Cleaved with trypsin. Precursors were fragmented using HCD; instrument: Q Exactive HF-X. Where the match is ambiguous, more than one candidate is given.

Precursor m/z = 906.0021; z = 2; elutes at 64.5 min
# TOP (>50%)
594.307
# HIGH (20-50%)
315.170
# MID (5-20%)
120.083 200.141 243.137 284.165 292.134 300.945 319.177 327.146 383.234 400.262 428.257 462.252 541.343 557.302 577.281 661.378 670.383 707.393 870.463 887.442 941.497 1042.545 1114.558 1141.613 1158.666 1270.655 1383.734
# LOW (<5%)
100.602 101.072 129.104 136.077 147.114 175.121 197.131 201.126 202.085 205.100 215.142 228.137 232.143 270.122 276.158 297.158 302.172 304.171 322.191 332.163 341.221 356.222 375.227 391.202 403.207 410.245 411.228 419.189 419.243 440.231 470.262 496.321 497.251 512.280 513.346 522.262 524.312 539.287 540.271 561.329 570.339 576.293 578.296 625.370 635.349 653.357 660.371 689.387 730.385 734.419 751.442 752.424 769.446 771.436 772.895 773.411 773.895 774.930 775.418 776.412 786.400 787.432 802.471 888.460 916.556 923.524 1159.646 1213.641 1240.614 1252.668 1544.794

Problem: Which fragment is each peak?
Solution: y2+ +HN at 270.122 | y3+ +G at 327.146 | y4+ +I at 440.231 | y5+ +G at 497.251 | y6+ +P at 594.307 | y7+ +I at 707.393 | y8+ +Y at 870.463 | y9+ +A at 941.497 | y10+ +T at 1042.545 | y11+ +V at 1141.613 | y12+ +E at 1270.655 | y13+ +L at 1383.734 | b2+ +LS at 201.126 | b3+ +N at 315.170 | b4+ +L at 428.257 | b5+ +L at 541.343 | b6+ +E at 670.383 | b7+ +V at 769.446 | y6-NH3+ at 577.281 | b3-H2O+ at 297.158 | b4-H2O+ at 410.245 | b4-NH3+ at 411.228 | b5-NH3+ at 524.312 | b6-NH3+ at 653.357 | b7-H2O+ at 751.442 | b7-NH3+ at 752.424 | b9-H2O+ at 923.524 | a4+ at 400.262 | a5+ at 513.346 | int NL-CO at 200.141 | int SN at 202.085 | int LE-CO at 215.142 | int NL at 228.137 | int LE at 243.137 | int NLL at 341.221 | int LLE at 356.222 | int PGIGH at 462.252 | immonium Y at 136.077

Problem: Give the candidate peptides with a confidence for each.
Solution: LSNLLEVTAYIPGIGHN
Chance of being right: 99%

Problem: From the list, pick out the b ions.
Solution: b2, b3, b4, b5, b6 and b7.